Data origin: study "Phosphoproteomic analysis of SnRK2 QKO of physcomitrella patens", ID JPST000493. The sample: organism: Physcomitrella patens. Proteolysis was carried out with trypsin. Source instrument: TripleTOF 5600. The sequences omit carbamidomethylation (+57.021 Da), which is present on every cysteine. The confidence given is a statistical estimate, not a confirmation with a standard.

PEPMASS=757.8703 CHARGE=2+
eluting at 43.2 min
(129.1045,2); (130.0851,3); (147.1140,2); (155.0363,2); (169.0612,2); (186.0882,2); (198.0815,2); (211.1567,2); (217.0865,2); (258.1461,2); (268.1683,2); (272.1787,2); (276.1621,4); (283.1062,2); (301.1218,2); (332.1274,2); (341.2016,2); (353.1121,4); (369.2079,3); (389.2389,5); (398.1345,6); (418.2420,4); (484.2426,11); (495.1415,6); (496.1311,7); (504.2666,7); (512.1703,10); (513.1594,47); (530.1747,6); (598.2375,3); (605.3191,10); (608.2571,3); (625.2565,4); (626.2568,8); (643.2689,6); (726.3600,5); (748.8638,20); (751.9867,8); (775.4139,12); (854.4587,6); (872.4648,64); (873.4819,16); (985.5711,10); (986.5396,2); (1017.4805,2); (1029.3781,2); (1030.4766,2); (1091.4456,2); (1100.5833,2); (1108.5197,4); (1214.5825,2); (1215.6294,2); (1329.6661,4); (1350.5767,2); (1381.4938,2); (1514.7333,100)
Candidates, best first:
1) QGDNDLPGLTDIEK	secure, 99%
Mods: none | Chemical formula: C63H103N17O26 | Theoretical neutral mass: 1513.7260 Da | Error: +0.0 ppm | Share of listed intensity explained: 76% | Bond coverage: 9 of 13 | Order not shown by the fragments: Q1-G2, D3-N4, G8-L9, I12-E13
What each peak is: 147.1140 is y1; 389.2389 is y3; 504.2666 is y4; 605.3191 is y5; 775.4139 is y7; 872.4648 is y8; 985.5711 is y9; 1100.5833 is y10; 1329.6661 is y12; 186.0882 is b2; 530.1747 is b5; 643.2689 is b6; 130.0851 is y1-NH3; 258.1461 is y2-H2O; 854.4587 is y8-H2O; 169.0612 is b2-NH3; 283.1062 is b3-H2O; 398.1345 is b4-NH3; 512.1703 is b5-H2O; 513.1594 is b5-NH3; 625.2565 is b6-H2O; 748.8638 is precursor-H2O++; 1514.7333 is precursor; 268.1683 is internal LPG; 484.2426 is internal PGLTD